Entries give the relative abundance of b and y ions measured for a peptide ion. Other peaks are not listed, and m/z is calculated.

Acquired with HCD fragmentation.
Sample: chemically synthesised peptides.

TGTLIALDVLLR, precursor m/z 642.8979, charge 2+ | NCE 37
159.076 16 b2
175.119 22 y1
260.124 50 b3
288.203 7 y2
373.208 13 b4
401.287 7 y3
486.292 2 b5
500.355 49 y4
615.382 22 y5
728.466 31 y6
799.504 100 y7
912.588 54 y8
1025.672 13 y9
1126.719 2 y10

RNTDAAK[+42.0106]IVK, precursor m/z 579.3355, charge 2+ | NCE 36
147.113 44 y1
246.181 37 y2
271.151 1 b2
359.265 8 y3
372.199 1 b3
400.206 22 b7²⁺
456.749 2 b8²⁺
487.226 26 b4
529.371 3 y4
558.263 6 b5
629.300 32 b6
671.445 5 y6
799.406 100 b7
887.520 1 y8
912.490 44 b8
1001.563 2 y9
1011.558 14 b9

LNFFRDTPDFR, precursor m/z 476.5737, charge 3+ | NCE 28
175.119 3 y1
228.134 15 b2
267.637 12 y4²⁺
322.187 28 y2
375.203 1 b3
437.214 6 y3
453.725 5 y7²⁺
527.259 22 y8²⁺
534.267 22 y4
600.793 99 y9²⁺
627.301 2 b10²⁺
635.315 5 y5
657.815 100 y10²⁺
750.342 2 y6
894.447 2 b7

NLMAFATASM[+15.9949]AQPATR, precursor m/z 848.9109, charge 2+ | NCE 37
175.119 27 y1
228.134 80 b2
276.167 8 y2
347.204 2 y3
359.175 77 b3
430.212 23 b4
444.257 100 y4
572.315 16 y5
577.280 5 b5
643.352 25 y6
648.317 2 b6
790.388 6 y7
877.420 25 y8
948.457 21 y9
1049.504 29 y10
1120.542 27 y11
1267.610 15 y12
1338.647 13 y13

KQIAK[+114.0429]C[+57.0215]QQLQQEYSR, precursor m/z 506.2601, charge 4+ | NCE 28
175.119 9 y1
213.111 5 y3²⁺
257.161 5 b2
262.151 30 y2
342.214 7 b5²⁺
367.194 7 b8³⁺
370.245 30 b3
425.214 100 y3
441.282 24 b4
447.575 4 b10³⁺
462.233 6 y7²⁺
486.258 20 b7²⁺
490.261 4 b11³⁺
533.275 4 b12³⁺
550.287 56 b8²⁺
554.257 74 y4
606.830 43 b9²⁺
670.859 30 b10²⁺
682.315 79 y5
683.420 9 b5
734.888 9 b11²⁺
810.374 9 y6

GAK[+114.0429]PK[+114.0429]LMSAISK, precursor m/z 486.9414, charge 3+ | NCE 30
129.066 11 b2
147.113 20 y1
234.145 34 y2
347.229 8 y3
355.701 3 b5²⁺
371.204 74 b3
375.215 3 y7²⁺
412.243 4 b6²⁺
418.266 9 y4
477.763 6 b7²⁺
496.284 4 y8²⁺
505.298 39 y5
544.810 100 y9²⁺
613.340 3 b10²⁺
636.339 49 y6
665.879 15 y10²⁺
710.394 8 b5
749.423 22 y7
823.478 4 b6

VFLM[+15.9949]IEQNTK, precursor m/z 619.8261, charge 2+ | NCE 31
147.113 24 y1
247.144 82 b2
248.160 4 y2
360.228 20 b3
362.203 15 y3
440.216 16 y7²⁺
490.262 18 y4
496.758 42 y8²⁺
507.264 15 b4
570.292 20 y9²⁺
619.305 100 y5
732.389 72 y6
879.424 64 y7
992.508 54 y8
1139.577 7 y9

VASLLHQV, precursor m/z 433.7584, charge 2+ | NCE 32
118.086 53 y1
171.113 73 b2
246.145 18 y2
258.145 9 b3
375.219 4 b7²⁺
383.204 100 y3
496.288 37 y4
609.372 10 y5
696.404 72 y6
749.430 20 b7
767.441 53 y7

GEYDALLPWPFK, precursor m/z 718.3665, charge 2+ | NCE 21
147.113 5 y1
187.071 13 b2
294.181 3 y2
350.135 13 b3
391.234 39 y3
465.162 9 b4
536.199 18 b5
577.313 6 y4
625.334 14 y10²⁺
649.283 31 b6
674.366 100 y5
689.856 3 y11²⁺
762.367 42 b7
787.450 56 y6
859.420 3 b8
900.534 33 y7
971.571 17 y8
1045.499 16 b9
1086.598 18 y9
1249.662 10 y10
1289.620 3 b11

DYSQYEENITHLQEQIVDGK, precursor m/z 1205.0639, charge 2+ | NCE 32
147.113 10 y1
204.134 100 y2
279.098 64 b2
319.161 95 y3
366.130 17 b3
418.230 71 y4
494.188 21 b4
531.314 26 y5
657.251 20 b5
659.372 13 y6
786.294 7 b6
788.415 19 y7
915.337 7 b7
916.473 16 y8
958.473 6 y16²⁺
1029.557 18 y9
1142.464 9 b9
1166.616 26 y10
1267.664 32 y11
1621.713 6 b13

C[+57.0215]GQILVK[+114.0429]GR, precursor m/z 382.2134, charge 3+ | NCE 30
175.119 14 y1
218.059 9 b2
232.140 32 y2
237.643 2 y3²⁺
287.177 7 y4²⁺
346.118 100 b3
457.250 8 b7²⁺
459.202 46 b4
474.278 85 y3
572.286 8 b5
573.347 79 y4
671.354 2 b6
686.431 14 y5